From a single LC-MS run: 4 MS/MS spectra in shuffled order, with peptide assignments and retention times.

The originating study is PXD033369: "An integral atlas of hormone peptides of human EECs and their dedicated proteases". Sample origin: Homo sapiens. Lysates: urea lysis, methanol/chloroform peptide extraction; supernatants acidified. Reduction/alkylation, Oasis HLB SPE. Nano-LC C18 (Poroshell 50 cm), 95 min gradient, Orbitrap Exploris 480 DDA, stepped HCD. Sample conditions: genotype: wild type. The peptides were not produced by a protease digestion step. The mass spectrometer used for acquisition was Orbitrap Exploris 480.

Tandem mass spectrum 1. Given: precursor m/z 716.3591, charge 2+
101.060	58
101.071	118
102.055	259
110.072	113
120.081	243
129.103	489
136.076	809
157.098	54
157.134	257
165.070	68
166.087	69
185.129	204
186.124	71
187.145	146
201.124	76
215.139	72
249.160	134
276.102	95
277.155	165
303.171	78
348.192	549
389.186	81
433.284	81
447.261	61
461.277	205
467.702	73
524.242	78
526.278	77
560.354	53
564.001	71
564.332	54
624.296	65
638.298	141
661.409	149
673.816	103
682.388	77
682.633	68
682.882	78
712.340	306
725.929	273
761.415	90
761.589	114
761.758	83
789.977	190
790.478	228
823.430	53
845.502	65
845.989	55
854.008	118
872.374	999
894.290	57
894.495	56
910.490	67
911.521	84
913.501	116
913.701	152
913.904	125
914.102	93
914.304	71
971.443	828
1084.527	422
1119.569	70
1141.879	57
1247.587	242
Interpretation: ALYLVC[Carbamidomethyl]GERGFF
Est. probability: 99%
Assigned peaks:
166.09  y1
526.28  y4
712.34  y6
872.37  y7
971.44  y8
1084.53  y9
1247.59  y10
624.30  y10(2+)
185.13  b2
348.19  b3
461.28  b4
1119.57  b10
638.30  y5-17
157.13  a2
433.28  a4
249.16  internal LY-28
277.16  internal LY
102.06  imm E
120.08  imm F
136.08  imm Y
tR = 85.5 min

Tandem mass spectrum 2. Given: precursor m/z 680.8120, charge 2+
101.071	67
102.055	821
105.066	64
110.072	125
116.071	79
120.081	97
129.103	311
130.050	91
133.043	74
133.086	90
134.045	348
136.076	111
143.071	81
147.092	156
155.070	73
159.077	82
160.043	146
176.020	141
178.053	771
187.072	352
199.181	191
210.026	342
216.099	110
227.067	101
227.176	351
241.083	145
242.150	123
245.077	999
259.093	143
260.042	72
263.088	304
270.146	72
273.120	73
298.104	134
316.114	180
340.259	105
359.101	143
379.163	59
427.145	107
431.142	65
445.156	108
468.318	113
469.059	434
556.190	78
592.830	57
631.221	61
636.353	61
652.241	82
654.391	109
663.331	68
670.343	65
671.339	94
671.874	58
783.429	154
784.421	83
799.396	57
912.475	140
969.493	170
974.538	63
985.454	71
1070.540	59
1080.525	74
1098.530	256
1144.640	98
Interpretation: LLLQGEEEGEED
Est. probability: 99%
Assigned peaks:
134.05  y1
263.09  y2
227.18  b2
340.26  b3
468.32  b4
654.39  b6
783.43  b7
912.48  b8
969.49  b9
1098.53  b10
245.08  y2-18
431.14  y4-18
1080.53  b10-18
199.18  a2
1070.54  a10
298.10  internal GEE-18
316.11  internal GEE
445.16  internal GEEE
101.07  imm Q
102.06  imm E
tR = 43.0 min

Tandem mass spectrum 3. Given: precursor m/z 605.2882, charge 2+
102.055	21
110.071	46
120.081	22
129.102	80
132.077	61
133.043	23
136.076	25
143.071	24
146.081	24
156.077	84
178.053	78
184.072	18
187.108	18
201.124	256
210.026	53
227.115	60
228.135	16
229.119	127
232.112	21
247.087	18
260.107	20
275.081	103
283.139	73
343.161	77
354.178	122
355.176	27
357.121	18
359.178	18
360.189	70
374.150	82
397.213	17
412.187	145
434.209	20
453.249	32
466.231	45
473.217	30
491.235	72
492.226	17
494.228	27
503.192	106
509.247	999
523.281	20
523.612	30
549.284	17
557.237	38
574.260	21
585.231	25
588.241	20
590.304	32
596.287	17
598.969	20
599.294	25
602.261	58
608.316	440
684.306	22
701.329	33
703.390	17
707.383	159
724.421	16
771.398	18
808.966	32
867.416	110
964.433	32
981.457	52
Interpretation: DLNC[Carbamidomethyl]VVPGQAH
Est. probability: 99%
Assigned peaks:
156.08  y1
227.12  y2
355.18  y3
509.25  y5
608.32  y6
707.38  y7
867.42  y8
434.21  y8(2+)
981.46  y9
491.24  y9(2+)
229.12  b2
343.16  b3
503.19  b4
602.26  b5
701.33  b6
964.43  y9-17
585.23  b5-17
684.31  b6-17
201.12  a2
596.29  precursor-18(2+)
228.14  internal LN
232.11  internal C[Carbamidomethyl]V-28
247.09  internal NC[Carbamidomethyl]-28
260.11  internal C[Carbamidomethyl]V
275.08  internal NC[Carbamidomethyl]
283.14  internal PGQ
354.18  internal PGQA
359.18  internal C[Carbamidomethyl]VV
374.15  internal NC[Carbamidomethyl]V
473.22  internal NC[Carbamidomethyl]VV
110.07  imm H
133.04  imm C(cam)
tR = 33.3 min

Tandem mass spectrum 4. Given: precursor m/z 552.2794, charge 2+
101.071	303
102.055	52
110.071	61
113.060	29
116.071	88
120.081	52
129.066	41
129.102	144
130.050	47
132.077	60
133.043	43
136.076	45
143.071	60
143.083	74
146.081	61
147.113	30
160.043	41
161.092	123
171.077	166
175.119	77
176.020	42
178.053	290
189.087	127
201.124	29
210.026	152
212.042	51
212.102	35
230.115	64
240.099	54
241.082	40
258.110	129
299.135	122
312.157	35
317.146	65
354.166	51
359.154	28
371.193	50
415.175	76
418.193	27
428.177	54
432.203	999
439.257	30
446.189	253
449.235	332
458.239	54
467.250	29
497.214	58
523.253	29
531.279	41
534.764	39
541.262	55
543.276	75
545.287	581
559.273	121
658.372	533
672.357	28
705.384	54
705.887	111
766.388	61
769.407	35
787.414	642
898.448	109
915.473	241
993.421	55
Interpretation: STQEIIPC[Carbamidomethyl]R
Est. probability: 99%
Assigned peaks:
175.12  y1
432.20  y3
545.29  y4
658.37  y5
787.41  y6
915.47  y7
458.24  y7(2+)
189.09  b2
317.15  b3
446.19  b4
559.27  b5
672.36  b6
769.41  b7
415.18  y3-17
898.45  y7-17
449.24  y7-18(2+)
171.08  b2-18
299.14  b3-18
428.18  b4-18
541.26  b5-18
161.09  a2
418.19  a4
531.28  a5
543.28  precursor-18(2+)
212.10  internal TQ-18
230.12  internal TQ
240.10  internal QE-18
258.11  internal QE
359.15  internal TQE
371.19  internal QEI
101.07  imm Q
102.06  imm E
133.04  imm C(cam)
tR = 29.7 min